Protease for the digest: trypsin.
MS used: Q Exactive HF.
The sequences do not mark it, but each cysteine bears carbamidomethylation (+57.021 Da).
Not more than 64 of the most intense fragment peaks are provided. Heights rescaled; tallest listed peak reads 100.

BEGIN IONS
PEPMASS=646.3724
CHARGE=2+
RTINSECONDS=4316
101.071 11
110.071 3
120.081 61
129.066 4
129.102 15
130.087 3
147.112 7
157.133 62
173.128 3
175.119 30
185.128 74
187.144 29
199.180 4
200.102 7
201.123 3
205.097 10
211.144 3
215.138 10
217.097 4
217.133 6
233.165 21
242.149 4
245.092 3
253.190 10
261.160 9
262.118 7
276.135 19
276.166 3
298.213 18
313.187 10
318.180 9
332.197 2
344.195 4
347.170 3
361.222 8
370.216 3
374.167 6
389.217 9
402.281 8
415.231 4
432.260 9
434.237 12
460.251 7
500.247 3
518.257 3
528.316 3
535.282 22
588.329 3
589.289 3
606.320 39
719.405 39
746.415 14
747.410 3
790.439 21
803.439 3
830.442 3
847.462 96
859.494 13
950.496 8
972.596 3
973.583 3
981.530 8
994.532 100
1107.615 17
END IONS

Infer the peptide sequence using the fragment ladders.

Precursor (2+) at m/z 646.3724: neutral mass 1290.730 Da.

y series, C-terminal residue first, counted from water plus a proton (19.018):
y1 175.119: +156.101 = R
y2 276.166: +101.047 = T
y4 434.237: +158.071 = perhaps A + S, or G + T (order unknown)
y5 535.282: +101.045 = T
y6 606.320: +71.038 = A
y7 719.405: +113.085 = L/I
y8 790.439: +71.034 = A
y9 847.462: +57.023 = G
y10 994.532: +147.070 = F
y11 1107.615: +113.083 = L/I
Gap between the last y ion and the whole peptide (MH+): 184.12 = perhaps A + L/I (order unknown)

With a proton (1.007) as the starting point, the b ladder from the N-terminus reads:
b2 185.128: +184.121 = perhaps A + L/I (order unknown)
b3 298.213: +113.085 = L/I

That gives [gap 184.121]LFGALAT[gap 158.071]TR; these steps do not settle the rest. Read L as L or I.

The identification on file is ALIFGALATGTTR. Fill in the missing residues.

184.121 Da is AL, whose residues add up to 184.121.
158.071 Da is GT, whose residues add up to 158.069.
The peptide's calculated mass is 1290.730 Da.

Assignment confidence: confident
Annotation:
m/z 175.119: y1
m/z 276.166: y2
m/z 434.237: y4
m/z 535.282: y5
m/z 606.320: y6
m/z 719.405: y7
m/z 790.439: y8
m/z 847.462: y9
m/z 994.532: y10
m/z 1107.615: y11
m/z 185.128: b2
m/z 298.213: b3
m/z 518.257: y5-NH3
m/z 589.289: y6-NH3
m/z 830.442: y9-NH3
m/z 415.231: y9-H2O 2+
m/z 157.133: a2
m/z 101.071: internal-GA-CO
m/z 129.066: internal-GA
m/z 205.097: internal-FG
m/z 233.165: internal-IF-CO
m/z 242.149: internal-GAL
m/z 261.160: internal-IF
m/z 276.135: internal-FGA
m/z 313.187: internal-GALA
m/z 318.180: internal-IFG
m/z 389.217: internal-IFGA
m/z 120.081: immonium F